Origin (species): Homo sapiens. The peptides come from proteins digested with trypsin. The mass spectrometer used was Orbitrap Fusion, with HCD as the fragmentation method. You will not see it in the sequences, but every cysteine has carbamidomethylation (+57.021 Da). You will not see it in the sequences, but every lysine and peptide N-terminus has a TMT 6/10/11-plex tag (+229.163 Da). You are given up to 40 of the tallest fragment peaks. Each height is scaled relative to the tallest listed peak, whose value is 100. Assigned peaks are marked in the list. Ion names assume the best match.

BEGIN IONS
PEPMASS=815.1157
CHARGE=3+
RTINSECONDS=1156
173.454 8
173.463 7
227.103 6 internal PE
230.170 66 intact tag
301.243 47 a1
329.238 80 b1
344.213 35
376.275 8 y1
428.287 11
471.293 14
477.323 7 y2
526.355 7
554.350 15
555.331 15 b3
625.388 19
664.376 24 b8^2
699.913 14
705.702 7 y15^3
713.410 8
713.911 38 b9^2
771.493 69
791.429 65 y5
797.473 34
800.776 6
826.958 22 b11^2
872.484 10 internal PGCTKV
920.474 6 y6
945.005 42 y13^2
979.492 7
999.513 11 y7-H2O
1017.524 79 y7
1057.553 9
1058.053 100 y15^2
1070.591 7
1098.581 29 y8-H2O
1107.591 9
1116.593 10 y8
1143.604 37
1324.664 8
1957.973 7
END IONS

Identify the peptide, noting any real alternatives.
1) VPEPGCTKVPEPGCTK | 0.99